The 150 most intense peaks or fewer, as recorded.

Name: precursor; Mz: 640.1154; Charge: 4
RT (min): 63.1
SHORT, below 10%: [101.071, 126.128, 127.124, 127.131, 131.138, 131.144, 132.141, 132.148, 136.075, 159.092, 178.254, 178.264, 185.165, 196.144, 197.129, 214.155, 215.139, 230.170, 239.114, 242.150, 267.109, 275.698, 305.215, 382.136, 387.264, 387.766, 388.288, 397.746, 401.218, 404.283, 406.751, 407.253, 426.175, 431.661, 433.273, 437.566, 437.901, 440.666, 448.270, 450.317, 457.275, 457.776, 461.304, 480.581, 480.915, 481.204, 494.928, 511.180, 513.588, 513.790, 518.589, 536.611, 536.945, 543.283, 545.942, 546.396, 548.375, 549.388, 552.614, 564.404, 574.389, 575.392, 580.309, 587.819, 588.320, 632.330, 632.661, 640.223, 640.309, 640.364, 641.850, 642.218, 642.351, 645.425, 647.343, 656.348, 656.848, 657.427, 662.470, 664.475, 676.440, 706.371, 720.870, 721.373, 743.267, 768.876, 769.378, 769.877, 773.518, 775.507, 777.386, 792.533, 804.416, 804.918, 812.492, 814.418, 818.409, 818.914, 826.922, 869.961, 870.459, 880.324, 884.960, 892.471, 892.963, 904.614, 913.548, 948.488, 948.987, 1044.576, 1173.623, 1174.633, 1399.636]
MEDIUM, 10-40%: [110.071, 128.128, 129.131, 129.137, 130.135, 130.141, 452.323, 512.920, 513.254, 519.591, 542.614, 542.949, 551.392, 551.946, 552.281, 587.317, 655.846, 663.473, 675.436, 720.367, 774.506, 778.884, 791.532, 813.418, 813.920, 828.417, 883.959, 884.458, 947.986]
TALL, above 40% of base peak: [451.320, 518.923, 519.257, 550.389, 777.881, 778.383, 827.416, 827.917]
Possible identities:
1. [TMTpro]-VGLTHTMEHEDVIQIVK[TMTpro], 0.99
PTMs: a TMTpro tag on the N-terminus and a TMTpro tag on K17
Chemical formula: C101[13C]14H191N25[15N]4O33S
Error: +3.7 ppm
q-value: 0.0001
Protein match: Developmentally-regulated GTP-binding protein 2 (Drg2, Q9QXB9)
Protein positions: 347-363
Protein's organism: Mus musculus
Order taken from the database: none
Peak assignments:
101.07 immonium Q
110.07 immonium H
126.13 tag reporter
127.12 tag reporter
127.13 tag reporter
128.13 tag reporter
129.13 tag reporter
129.14 tag reporter
130.14 tag reporter
130.14 tag reporter
131.14 tag reporter
131.14 tag reporter
132.14 tag reporter
132.15 tag reporter
197.13 internal-LT-H2O
214.16 internal-IQ-CO
215.14 internal-LT
239.11 internal-TH
242.15 internal-IQ
267.11 internal-EH
275.70 y2^2+
305.22 tag ion
382.14 internal-HED
397.75 b5-H2O^2+
404.28 b1
406.75 b5^2+
407.25 b5^2+ iso1
437.57 b9^3+
437.90 b9^3+ iso1
448.27 b6-H2O^2+
451.32 y1
452.32 y1 iso1
457.28 b6^2+
457.78 b6^2+ iso1
461.30 b2
480.58 b10^3+
480.92 b10^3+ iso1
481.20 internal-HEDV
511.18 internal-EHED
513.79 b7-H2O^2+
518.92 b11^3+
519.26 b11^3+ iso1
519.59 b11^3+ iso2
546.40 a3
550.39 y2
551.39 y2 iso1
551.95 b12^3+
552.28 b12^3+ iso1
552.61 b12^3+ iso2
574.39 b3
575.39 b3 iso1
587.32 b8^2+
587.82 b8^2+ iso1
588.32 b8^2+ iso2
632.33 b14^3+
632.66 b14^3+ iso1
655.85 b9^2+
656.35 b9^2+ iso1
656.85 b9^2+ iso2
657.43 b4-H2O
663.47 y3
664.48 y3 iso1
675.44 b4
676.44 b4 iso1
720.37 b10^2+
720.87 b10^2+ iso1
721.37 b10^2+ iso2
768.88 b11-H2O^2+
769.38 b11-H2O^2+ iso1
769.88 b11-H2O^2+ iso2
773.52 y4-H2O
774.51 y4-NH3
775.51 y4-NH3 iso1
777.88 b11^2+
778.38 b11^2+ iso1
778.88 b11^2+ iso2
791.53 y4
792.53 y4 iso1
812.49 b5
818.41 b12-H2O^2+
818.91 b12-H2O^2+ iso1
827.42 b12^2+
827.92 b12^2+ iso1
828.42 b12^2+ iso2
883.96 b13^2+
884.46 b13^2+ iso1
884.96 b13^2+ iso2
904.61 y5
913.55 b6
947.99 b14^2+
948.49 b14^2+ iso1
948.99 b14^2+ iso2
1044.58 b7
1173.62 b8
1174.63 b8 iso1

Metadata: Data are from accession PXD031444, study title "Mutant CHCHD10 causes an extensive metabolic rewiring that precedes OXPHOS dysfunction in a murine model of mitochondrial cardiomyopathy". The sample material stems from Mus musculus. Recorded for this sample: material: heart. Protease: trypsin. Which instrument and fragmentation? Orbitrap Fusion Lumos and HCD.